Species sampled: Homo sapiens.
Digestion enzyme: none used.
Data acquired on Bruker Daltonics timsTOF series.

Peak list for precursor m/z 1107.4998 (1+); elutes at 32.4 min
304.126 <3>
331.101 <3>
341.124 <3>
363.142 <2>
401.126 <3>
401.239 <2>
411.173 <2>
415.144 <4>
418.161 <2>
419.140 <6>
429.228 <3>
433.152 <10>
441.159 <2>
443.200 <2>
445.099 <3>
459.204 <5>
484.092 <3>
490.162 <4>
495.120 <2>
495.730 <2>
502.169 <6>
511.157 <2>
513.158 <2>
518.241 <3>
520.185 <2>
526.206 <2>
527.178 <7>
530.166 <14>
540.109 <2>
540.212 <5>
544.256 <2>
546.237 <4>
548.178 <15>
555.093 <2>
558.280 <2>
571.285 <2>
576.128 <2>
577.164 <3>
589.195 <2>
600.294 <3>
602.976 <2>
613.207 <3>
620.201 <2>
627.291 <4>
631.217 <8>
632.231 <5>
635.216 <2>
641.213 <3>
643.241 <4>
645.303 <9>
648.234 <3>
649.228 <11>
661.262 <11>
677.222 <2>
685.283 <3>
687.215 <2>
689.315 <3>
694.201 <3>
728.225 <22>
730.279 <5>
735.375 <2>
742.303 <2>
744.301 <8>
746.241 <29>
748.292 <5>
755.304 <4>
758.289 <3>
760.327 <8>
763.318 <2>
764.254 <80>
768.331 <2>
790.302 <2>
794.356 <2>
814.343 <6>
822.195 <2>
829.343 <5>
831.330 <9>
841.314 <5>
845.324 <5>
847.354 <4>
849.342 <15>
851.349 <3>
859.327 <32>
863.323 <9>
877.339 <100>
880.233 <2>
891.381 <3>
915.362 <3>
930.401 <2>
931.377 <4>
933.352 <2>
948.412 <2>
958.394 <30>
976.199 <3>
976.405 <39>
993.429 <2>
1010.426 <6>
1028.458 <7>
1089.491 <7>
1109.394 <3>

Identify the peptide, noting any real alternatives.
SEDSETDIVL [almost certain]

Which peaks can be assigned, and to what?
mz,ion
419.140,b4
429.228,TDIV internal
433.152,DSET internal
459.204,ETDI internal
520.185,a5
530.166,b5-H2O
548.178,b5
631.217,b6-H2O
632.231,b6-H2O M+1
649.228,b6
746.241,b7-H2O
764.254,b7
849.342,a8
859.327,b8-H2O
877.339,b8
948.412,a9
958.394,b9-H2O
976.405,b9
1089.491,parent-H2O

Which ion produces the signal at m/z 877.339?
The ion b8 accounts for m/z 877.339: the first 8 residues (SEDSETDI), charge 1+.

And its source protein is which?
Nucleolar GTP-binding protein 2 (GNL2, Q13823), residues 369 to 378.